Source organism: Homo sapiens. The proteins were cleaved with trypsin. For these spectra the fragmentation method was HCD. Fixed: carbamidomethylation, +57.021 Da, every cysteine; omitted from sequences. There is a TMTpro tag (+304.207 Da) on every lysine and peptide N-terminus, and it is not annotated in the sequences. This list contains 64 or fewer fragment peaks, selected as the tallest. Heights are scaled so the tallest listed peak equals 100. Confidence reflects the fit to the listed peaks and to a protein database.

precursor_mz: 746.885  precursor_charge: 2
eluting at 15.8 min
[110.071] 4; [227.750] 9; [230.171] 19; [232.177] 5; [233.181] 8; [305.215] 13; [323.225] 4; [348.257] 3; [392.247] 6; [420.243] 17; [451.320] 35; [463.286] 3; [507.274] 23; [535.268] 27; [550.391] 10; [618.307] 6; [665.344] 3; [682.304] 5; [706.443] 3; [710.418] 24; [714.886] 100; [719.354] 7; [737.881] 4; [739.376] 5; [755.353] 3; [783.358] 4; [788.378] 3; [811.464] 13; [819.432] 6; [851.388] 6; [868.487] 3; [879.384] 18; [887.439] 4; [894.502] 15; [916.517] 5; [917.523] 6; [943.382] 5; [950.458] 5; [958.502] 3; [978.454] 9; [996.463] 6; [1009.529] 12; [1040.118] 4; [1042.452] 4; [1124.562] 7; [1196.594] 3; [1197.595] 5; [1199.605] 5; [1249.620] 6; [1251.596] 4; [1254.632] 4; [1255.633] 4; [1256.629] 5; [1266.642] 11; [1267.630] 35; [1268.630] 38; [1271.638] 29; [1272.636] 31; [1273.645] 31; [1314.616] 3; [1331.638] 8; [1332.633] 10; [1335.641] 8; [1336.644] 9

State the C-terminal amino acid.
Lysine [K].

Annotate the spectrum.
451.320 -> y(1) | 550.391 -> y(2) | 710.418 -> y(3) | 811.464 -> y(4) | 958.502 -> y(5) | 420.243 -> b(1) | 535.268 -> b(2) | 682.304 -> b(3) | 783.358 -> b(4) | 943.382 -> b(5) | 1042.452 -> b(6) | 894.502 -> y(5)-CH4SO | 1009.529 -> y(6)-CH4SO | 618.307 -> b(3)-CH4SO | 719.354 -> b(4)-CH4SO | 879.384 -> b(5)-CH4SO | 978.454 -> b(6)-CH4SO | 392.247 -> a(1) | 507.274 -> a(2) | 755.353 -> a(4) | 714.886 -> precursor-CH4SO++ | 737.881 -> precursor-H2O++ | 305.215 -> cleaved tag

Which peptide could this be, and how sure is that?
DDM[+15.9949]TCVK 0.99

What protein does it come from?
4-trimethylaminobutyraldehyde dehydrogenase (ALDH9A1, P49189), residues 383 to 389.